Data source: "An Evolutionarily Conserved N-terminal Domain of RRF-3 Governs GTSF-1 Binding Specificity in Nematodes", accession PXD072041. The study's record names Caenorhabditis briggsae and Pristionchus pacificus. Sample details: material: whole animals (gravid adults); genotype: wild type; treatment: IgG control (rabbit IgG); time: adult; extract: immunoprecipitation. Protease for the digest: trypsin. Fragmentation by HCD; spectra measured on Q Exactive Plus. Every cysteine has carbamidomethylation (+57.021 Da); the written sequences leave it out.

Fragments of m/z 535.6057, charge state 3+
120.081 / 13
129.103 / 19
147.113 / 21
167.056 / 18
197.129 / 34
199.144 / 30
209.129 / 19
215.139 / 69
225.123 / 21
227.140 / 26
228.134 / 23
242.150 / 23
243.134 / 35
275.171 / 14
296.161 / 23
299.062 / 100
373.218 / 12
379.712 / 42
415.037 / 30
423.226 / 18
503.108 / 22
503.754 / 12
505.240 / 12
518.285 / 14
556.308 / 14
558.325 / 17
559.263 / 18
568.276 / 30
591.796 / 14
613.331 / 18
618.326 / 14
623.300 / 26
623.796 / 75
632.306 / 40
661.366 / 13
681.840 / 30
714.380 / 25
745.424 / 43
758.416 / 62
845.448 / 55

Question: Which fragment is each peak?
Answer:
147.11: y1
423.23: y3
745.42: y6
373.22: y6++
503.75: y8++
568.28: y9++
632.31: y10++
681.84: y11++
243.13: b2
591.80: b10++
129.10: y1-H2O
623.30: y10-H2O++
623.80: y10-NH3++
225.12: b2-H2O
215.14: a2
228.13: internal-VQ
120.08: F immonium

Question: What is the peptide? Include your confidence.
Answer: ELVQEM[Oxidation]NPPKFEK
Assignment confidence: very high, 99%
Not ruled out: none found

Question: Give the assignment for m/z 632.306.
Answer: Peak at m/z 632.306, assigned y10++: the last 10 residues (QEMNPPKFEK), charge 2+.

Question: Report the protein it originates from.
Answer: Protein CBR-UNC-54 (unc-54, A8XWG4, Caenorhabditis briggsae), residues 70 to 82; the same sequence is also encoded elsewhere (other genes: 3).

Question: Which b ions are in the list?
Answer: b2 and b10.